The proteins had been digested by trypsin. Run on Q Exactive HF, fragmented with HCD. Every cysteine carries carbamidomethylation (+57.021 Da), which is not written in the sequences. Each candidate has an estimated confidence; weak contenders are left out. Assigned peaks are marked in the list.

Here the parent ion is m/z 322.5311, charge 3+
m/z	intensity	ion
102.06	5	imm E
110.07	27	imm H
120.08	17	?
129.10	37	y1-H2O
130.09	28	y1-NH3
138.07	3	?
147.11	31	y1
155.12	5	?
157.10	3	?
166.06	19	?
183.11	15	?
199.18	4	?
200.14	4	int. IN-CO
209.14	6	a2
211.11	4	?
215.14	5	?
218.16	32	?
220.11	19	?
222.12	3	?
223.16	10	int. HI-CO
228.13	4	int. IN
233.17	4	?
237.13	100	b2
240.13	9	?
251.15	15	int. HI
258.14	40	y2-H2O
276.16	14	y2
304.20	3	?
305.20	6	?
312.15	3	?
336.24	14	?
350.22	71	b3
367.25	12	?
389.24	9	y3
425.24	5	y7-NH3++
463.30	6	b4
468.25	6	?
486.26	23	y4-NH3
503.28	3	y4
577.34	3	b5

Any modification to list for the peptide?
Negative.

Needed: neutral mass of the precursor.
964.571 Da, calculated as (m/z − 1.00728) × 3.

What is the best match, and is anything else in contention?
{"VHIINLEK": "99%"}

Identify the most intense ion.
The ion observed at m/z 237.13 is b2. It represents the first 2 residues (VH), charge 1+.

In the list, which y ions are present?
y1, y2, y3 and y4.

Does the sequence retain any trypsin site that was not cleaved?
It has none.